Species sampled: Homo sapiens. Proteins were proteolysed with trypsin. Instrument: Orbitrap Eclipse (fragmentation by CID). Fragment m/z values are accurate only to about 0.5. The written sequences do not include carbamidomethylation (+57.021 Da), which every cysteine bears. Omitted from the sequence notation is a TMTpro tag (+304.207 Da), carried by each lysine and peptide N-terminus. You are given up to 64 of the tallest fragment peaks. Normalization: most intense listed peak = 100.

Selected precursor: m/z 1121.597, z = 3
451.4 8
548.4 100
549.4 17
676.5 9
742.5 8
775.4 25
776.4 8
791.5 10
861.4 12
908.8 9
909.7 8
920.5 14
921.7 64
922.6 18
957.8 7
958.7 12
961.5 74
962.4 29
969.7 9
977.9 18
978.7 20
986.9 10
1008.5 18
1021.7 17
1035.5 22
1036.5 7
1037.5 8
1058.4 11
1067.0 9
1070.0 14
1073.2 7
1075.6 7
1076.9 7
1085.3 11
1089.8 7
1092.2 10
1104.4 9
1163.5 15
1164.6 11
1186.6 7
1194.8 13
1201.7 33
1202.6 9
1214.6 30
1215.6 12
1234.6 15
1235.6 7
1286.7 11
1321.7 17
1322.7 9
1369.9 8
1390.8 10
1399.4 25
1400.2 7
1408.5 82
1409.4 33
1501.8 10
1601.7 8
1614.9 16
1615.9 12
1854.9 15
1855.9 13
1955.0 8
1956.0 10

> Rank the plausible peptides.
SSPAQWPGVSSLINLLSSAQDEDQPK
Confidence: 99%

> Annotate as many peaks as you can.
451.4 = y(1); 548.4 = y(2); 549.4 = y(2) M+1; 676.5 = y(3); 775.4 = b(5); 776.4 = b(5) M+1; 791.5 = y(4); 920.5 = y(5); 921.7 = b(15)²⁺; 961.5 = b(6); 962.4 = b(6) M+1; 977.9 = b(16)²⁺; 1021.7 = b(17)²⁺; 1035.5 = y(6); 1036.5 = y(6) M+1; 1058.4 = b(7); 1163.5 = y(7); 1186.6 = a(9); 1201.7 = y(20)²⁺; 1214.6 = b(9); 1215.6 = b(9) M+1; 1234.6 = y(8); 1235.6 = y(8) M+1; 1286.7 = b(22)²⁺; 1321.7 = y(9); 1322.7 = y(9) M+1; 1399.4 = b(24)-H2O²⁺; 1408.5 = b(24)²⁺; 1501.8 = b(12); 1614.9 = b(13); 1615.9 = b(13) M+1; 1955.0 = b(16); 1956.0 = b(16) M+1

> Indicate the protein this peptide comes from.
DmX-like protein 2 (DMXL2, Q8TDJ6), residues 2314 to 2339.

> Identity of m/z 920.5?
Identity of m/z 920.5: y(5) - the last 5 residues (EDQPK), charge 1+.

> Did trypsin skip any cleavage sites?
No, none.

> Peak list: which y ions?
y1, y2, y3, y4, y5, y6, y7, y8, y9 and y20.